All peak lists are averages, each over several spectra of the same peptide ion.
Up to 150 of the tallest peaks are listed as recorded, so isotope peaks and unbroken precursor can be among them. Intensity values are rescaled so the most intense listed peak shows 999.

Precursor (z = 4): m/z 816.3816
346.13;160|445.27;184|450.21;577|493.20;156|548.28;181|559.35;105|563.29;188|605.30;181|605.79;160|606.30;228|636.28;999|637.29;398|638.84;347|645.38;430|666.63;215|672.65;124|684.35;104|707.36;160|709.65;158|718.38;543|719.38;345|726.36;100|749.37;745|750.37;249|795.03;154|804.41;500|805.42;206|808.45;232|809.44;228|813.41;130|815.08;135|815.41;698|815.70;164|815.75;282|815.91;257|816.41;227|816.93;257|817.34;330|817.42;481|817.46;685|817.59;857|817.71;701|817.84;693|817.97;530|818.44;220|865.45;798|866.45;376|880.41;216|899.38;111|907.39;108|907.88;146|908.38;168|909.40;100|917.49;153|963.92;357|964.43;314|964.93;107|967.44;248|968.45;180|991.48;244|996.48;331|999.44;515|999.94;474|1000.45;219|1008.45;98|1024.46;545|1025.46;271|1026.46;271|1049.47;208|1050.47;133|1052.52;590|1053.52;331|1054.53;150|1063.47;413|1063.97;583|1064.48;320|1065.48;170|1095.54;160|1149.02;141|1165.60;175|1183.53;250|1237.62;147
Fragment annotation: {"450.21": "y4", "636.28": "y5 +W", "749.37": "y6 +L", "880.41": "y7 +M", "967.44": "y8 +S", "1024.46": "y9 +G", "907.39": "b16²⁺", "963.92": "b17²⁺ +L", "999.44": "b18²⁺ +A", "666.63": "b18³⁺", "1063.47": "b19²⁺ +Q", "795.03": "b22³⁺ +LGS", "1095.54": "y20-NH3²⁺", "1183.53": "b22-NH3²⁺", "637.29": "y5 iso1", "750.37": "y6 iso1", "907.88": "b16²⁺ iso1", "908.38": "b16²⁺ iso2", "964.43": "b17²⁺ iso1", "964.93": "b17²⁺ iso2", "968.45": "y8 iso1", "999.94": "b18²⁺ iso1", "1000.45": "b18²⁺ iso2", "1025.46": "y9 iso1", "1026.46": "y9 iso2", "1063.97": "b19²⁺ iso1", "1064.48": "b19²⁺ iso2"}
Rank 1: DTSVEHHSYTVAHDSFLAQLGSMLWGSMR
Assignment confidence: fairly high, 90%
Formula: C142H212N40O45S2
Bond coverage: 10 of 28

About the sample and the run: Sample organism: Zea mays. Fragmentation type: CID.